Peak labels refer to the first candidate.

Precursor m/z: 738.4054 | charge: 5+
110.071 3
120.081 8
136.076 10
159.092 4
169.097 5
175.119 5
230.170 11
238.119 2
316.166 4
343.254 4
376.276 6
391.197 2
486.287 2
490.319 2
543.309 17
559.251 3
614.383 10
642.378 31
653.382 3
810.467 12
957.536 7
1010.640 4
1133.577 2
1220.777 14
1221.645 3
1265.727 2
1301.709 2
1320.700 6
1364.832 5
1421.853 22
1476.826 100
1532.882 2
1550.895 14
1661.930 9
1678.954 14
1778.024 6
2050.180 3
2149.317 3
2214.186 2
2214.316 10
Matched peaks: y1+ at 376.276; y2+ at 490.319; y3+ at 653.382; y4+ at 1010.640; y6+ at 1220.777; y8+ at 1364.832; y9+ at 1421.853; y10+ at 1550.895; y11+ at 1678.954; y12+ at 1778.024; b4+ at 486.287; b5+ at 543.309; b6+ at 642.378; b8+ at 810.467; b9+ at 957.536; b11+ at 1221.645; y10-H2O+ at 1532.882; y11-NH3+ at 1661.930; a6+ at 614.383; internal-PA at 169.097; internal-PAF at 316.166; Imm-F at 120.081; Imm-Y at 136.076; whole tag at 230.170
Best match: [TMT6plex]-AGGAGVPAFYTPTGYGTLVQEGGSPIK[TMT6plex]YNK[TMT6plex]
How sure: 99%
Formula: C161[13C]12H266N37[15N]3O48 | Error: -0.3 ppm | Species: Homo sapiens | Order not fixed by the main ion series: A1-A4, P7-A8, Y10-T11, P12-L18, G23-S24, P25-I26

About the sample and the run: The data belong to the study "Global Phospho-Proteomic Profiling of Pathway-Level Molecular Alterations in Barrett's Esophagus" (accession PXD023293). Origin (species): Homo sapiens. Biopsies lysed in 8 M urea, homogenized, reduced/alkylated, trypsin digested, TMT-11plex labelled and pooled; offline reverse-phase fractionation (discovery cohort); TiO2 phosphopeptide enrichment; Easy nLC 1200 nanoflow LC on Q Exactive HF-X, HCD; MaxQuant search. The sample: material: esophageal biopsy; multiplexed: Barrett's esophagus, paired adjacent normal and non-Barrett's control biopsies. The peptides result from digestion with trypsin. Spectrometer: Q Exactive HF-X. Peaks come from MaxQuant's processed lists, in which most multiply charged fragments are given as 1+.